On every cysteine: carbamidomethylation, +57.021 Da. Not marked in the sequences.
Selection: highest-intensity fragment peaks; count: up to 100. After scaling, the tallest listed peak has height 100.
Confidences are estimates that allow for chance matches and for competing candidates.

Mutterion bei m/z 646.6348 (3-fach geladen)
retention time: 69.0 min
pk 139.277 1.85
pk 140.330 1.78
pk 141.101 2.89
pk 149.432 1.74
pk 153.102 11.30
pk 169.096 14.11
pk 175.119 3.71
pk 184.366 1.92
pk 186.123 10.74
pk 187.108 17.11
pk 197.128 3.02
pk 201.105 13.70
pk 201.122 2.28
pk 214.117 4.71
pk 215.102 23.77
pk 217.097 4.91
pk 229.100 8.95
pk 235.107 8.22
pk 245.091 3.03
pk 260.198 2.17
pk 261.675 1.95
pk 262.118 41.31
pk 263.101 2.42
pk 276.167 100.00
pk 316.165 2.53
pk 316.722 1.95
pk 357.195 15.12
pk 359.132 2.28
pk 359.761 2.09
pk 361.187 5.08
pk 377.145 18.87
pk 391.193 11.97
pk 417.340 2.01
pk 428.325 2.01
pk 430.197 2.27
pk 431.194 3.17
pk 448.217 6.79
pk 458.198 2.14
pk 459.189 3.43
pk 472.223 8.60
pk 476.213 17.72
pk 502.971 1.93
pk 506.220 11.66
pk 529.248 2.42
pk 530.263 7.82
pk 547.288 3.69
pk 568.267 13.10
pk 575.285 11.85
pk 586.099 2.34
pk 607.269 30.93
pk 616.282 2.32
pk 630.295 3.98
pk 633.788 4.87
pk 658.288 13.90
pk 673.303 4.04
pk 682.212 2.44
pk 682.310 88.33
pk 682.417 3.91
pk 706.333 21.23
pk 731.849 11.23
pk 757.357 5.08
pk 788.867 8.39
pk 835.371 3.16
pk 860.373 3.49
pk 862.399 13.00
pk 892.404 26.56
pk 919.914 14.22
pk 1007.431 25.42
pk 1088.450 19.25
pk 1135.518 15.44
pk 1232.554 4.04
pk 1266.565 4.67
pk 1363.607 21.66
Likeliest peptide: VDFNVPMKDGEVTDDTR
Confidence in the match: 99%
Monoisotopic mass: 1936.8837 Da | Precursor error: -0.6 ppm | Cleavages seen: 16 of 16 | From protein: Phosphoglycerate kinase (pgk, P40924) | Protein positions: 20-36 | Stretches of unproven order: none
Matched peaks:
y2+	276.167
y12++	682.310
FN internal	262.118
y5+	607.269
y8+	892.404
y9+	1007.431
b2+	215.102
y12+	1363.607
y6+	706.333
DFN internal	377.145
b4+	476.213
a2+	187.108
y10+	1135.518
PMK internal	357.195
y16++	919.914
PMKDGE internal	658.288
PM-CO internal	201.105
y10++	568.267
y15++	862.399
y3+	391.193
b5+	575.285
y4+	506.220
y13++	731.849
NV-CO internal	186.123
PM internal	229.100
PMKD internal	472.223
y14++	788.867
DF-CO internal	235.107
a4+	448.217
FNV internal	361.187
y11++	633.788
NV internal	214.117
y11+	1266.565
b11+	1232.554
y12-H2O++	673.303
y1+	175.119
a5+	547.288
b4-NH3+	459.189
y7+	835.371
VP internal	197.128
DF internal	263.101
VT internal	201.122
b4-H2O+	458.198

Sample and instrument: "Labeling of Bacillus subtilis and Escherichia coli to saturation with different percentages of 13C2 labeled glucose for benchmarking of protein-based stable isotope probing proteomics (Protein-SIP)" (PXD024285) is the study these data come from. Organisms in this study: Escherichia coli and Bacillus subtilis subsp. subtilis 6051-HGW. The proteins underwent trypsin digestion. The measurements used Q Exactive Plus as the mass spectrometer and HCD for fragmentation.